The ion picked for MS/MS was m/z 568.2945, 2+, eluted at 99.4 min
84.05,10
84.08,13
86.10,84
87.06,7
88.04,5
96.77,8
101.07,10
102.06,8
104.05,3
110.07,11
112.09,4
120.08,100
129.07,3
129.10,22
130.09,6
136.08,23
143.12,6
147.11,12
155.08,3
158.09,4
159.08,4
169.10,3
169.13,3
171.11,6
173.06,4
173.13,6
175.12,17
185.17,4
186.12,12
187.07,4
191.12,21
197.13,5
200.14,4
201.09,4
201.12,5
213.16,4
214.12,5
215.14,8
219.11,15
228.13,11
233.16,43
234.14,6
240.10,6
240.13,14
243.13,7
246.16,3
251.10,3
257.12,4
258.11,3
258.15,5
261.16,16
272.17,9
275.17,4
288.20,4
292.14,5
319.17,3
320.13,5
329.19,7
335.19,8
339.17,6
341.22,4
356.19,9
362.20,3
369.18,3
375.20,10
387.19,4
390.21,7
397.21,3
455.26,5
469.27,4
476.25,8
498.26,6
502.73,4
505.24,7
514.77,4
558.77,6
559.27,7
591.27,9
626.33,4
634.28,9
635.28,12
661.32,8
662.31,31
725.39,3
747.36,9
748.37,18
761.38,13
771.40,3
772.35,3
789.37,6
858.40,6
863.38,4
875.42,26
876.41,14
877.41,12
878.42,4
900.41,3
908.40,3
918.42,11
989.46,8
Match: FLNVADNSGAK, very high, 99%
Calculated monoisotopic mass: 1134.5669 Da
Intensity explained: 51%
Bonds covered: 8 of 10
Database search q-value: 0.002
Precursor neutral mass: 1134.574 Da
Peaks accounted for: 147.11 = y1 | 275.17 = y3 | 362.20 = y4 | 476.25 = y5 | 591.27 = y6 | 662.31 = y7 | 761.38 = y8 | 875.42 = y9 | 261.16 = b2 | 375.20 = b3 | 129.10 = y1-H2O | 130.09 = y1-NH3 | 200.14 = y2-H2O | 201.12 = y2-NH3 | 258.15 = y3-NH3 | 858.40 = y9-NH3 | 233.16 = a2 | 101.07 = internal-GA-CO | 129.07 = internal-GA | 143.12 = internal-VA-CO | 159.08 = internal-AD-CO | 171.11 = internal-VA | 186.12 = internal-NV-CO | 187.07 = internal-AD | 214.12 = internal-NV | 228.13 = internal-LN | 84.08 = immonium K-NH3 | 86.10 = immonium L/I | 87.06 = immonium N | 88.04 = immonium D | 120.08 = immonium F

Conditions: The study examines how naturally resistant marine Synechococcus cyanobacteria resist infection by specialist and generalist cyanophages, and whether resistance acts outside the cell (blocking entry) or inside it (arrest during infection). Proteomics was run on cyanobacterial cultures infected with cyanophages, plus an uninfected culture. The proteins had been digested by trypsin. Instrument: Q Exactive; fragmentation: HCD.